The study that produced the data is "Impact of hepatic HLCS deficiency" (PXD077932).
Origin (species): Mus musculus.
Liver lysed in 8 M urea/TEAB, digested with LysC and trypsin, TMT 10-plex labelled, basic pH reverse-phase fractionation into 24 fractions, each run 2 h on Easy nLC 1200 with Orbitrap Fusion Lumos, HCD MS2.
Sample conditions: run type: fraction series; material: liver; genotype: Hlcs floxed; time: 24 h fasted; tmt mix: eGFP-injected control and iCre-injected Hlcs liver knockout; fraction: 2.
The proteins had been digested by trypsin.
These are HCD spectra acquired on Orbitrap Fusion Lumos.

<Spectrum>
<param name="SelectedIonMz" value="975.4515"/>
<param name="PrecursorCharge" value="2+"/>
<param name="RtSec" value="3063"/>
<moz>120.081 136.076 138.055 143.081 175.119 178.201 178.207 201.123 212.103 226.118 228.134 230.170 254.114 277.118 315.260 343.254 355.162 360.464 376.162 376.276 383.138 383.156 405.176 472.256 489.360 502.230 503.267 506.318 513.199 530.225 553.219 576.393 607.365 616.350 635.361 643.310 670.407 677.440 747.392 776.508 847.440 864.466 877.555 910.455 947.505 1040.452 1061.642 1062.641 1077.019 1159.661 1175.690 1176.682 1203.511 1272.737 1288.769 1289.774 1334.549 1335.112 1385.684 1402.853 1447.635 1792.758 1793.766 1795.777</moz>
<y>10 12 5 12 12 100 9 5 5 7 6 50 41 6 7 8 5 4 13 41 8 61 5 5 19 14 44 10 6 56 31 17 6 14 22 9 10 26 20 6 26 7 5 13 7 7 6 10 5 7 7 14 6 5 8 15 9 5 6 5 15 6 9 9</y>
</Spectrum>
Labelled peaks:
mz,ion
136.076,Y immonium
175.119,y1
230.170,tag ion
376.162,y2-NH3
503.267,b3
553.219,y3
616.350,b4
747.392,b5
910.455,b6
1040.452,y8
1203.511,y9
1334.549,y10
1447.635,y11
Ranking: {"[+229.1629]-GTDIMYTGTLDC[+57.0215]W[+31.9898]R": "tentative"}
Measured neutral mass: 1948.888 Da